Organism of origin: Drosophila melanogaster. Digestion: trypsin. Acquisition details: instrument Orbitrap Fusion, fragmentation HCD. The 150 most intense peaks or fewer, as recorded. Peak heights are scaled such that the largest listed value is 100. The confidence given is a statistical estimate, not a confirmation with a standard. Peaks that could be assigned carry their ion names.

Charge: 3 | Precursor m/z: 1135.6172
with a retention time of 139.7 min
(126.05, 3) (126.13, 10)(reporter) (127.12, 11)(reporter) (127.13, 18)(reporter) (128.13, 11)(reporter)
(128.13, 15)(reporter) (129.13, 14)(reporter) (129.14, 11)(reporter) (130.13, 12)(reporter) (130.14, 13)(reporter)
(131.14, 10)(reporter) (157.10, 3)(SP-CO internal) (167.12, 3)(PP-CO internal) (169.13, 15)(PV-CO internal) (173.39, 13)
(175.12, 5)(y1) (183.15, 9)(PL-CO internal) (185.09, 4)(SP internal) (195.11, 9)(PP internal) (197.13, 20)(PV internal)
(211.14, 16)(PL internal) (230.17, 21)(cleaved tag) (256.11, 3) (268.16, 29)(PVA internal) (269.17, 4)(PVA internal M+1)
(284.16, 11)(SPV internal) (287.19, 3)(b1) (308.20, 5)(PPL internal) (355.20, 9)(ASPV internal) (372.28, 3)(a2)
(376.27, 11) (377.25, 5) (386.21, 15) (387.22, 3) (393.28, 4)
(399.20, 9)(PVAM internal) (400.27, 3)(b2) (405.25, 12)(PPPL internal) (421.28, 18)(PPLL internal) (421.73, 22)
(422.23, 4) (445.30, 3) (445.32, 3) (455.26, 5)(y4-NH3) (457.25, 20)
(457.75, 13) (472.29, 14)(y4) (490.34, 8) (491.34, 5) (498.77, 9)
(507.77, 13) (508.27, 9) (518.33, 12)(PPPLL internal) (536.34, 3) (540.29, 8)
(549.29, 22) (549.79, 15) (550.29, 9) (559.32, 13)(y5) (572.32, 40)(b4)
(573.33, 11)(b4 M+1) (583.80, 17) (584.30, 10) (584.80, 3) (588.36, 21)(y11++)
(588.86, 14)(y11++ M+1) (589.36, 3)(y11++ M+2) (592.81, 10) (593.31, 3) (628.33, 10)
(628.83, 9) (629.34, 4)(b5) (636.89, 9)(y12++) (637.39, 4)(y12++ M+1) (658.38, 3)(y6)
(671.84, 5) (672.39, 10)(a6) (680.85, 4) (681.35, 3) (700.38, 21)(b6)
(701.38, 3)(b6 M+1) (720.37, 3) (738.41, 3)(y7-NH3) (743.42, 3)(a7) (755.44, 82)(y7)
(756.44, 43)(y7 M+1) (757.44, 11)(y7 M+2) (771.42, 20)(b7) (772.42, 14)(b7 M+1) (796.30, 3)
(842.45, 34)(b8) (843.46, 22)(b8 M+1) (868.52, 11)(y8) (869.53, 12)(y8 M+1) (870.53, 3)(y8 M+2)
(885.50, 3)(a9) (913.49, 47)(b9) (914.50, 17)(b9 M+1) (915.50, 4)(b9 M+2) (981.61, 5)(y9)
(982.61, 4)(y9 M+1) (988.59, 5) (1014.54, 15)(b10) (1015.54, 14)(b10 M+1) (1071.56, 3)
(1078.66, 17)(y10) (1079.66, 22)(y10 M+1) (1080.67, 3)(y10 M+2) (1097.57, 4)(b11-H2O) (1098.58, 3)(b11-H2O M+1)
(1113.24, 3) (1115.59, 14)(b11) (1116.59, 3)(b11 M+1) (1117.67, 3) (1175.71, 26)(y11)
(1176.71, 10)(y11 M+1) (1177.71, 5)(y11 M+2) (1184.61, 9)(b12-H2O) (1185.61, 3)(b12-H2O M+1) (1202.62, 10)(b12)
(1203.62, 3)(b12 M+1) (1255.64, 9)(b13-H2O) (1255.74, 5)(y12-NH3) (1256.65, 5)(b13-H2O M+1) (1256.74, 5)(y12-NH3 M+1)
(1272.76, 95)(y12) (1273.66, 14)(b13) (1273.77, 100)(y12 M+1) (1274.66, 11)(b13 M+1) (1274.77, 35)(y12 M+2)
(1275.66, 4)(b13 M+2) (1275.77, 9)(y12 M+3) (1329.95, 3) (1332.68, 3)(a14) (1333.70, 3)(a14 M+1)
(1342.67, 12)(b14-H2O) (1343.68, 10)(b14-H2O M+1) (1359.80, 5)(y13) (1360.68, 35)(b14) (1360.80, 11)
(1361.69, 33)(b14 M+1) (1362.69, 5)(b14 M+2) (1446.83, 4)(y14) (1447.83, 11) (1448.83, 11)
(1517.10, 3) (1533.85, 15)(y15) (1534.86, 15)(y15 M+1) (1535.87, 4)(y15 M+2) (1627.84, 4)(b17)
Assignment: (tmt)-GIGDGAAAATTSASPVAMLSSSPPPLLPVSPLSR
How sure: 0.99
Mods: a TMT 6/10/11-plex tag on the N-terminus
Chemical formula: C146[13C]4H251N38[15N]O48S
Calculated monoisotopic mass: 3403.8224 Da
Precursor mass error: +2.2 ppm
Matched intensity: 80%
Backbone bonds with an ion: 27 of 33
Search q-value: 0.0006
Organism: Drosophila melanogaster
Order taken from the database: G3-D4, P15-A17, M18-L19, P31-S33